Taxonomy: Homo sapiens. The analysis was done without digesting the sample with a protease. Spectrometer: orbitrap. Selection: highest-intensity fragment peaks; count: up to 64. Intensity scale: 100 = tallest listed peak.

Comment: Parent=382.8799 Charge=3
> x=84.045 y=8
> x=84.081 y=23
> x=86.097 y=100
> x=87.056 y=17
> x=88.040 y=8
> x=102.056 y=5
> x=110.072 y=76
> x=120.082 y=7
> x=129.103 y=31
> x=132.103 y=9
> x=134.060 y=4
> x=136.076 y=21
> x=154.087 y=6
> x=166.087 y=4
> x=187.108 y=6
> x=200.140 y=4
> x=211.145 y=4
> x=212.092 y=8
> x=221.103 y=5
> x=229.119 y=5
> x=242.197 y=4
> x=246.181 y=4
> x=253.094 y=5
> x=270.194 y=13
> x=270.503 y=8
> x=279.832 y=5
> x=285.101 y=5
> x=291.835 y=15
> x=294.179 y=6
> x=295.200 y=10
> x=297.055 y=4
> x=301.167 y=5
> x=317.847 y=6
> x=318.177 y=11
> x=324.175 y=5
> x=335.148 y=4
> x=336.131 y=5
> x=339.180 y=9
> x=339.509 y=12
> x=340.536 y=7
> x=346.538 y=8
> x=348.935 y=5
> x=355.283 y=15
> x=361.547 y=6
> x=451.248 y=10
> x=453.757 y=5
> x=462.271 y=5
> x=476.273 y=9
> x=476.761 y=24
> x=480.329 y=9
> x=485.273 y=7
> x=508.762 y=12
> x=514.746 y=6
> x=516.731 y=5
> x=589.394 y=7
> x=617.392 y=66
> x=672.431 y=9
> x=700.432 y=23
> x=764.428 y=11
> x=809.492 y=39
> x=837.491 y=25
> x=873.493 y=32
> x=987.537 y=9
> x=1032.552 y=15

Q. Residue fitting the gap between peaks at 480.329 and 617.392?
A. gap=137.063; residue=histidine (H); residue mass=137.059

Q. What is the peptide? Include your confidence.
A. RLLPHM[+15.9949]HNI
Reliability: confident
Close rivals: none in contention

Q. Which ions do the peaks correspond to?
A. immonium L/I (86.097), immonium N (87.056), immonium H (110.072), y1 (132.103), y2-NH3 (229.119), a2 (242.197), b2 (270.194), a3 (355.283), p-CH4SO+++ (361.547), b7++ (451.248), b4 (480.329), a5 (589.394), b5 (617.392), b6-CH4SO (700.432), b6 (764.428), b7-CH4SO (837.491)

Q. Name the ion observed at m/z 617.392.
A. That's b5 at m/z 617.392, in other words the first 5 residues (RLLPH), charge 1+.

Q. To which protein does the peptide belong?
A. Transportin-1 (TNPO1, Q92973), residues 257 to 265.

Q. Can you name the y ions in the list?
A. y1.

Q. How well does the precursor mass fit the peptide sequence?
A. Calculated m/z: 382.8782; error: +4.4 ppm.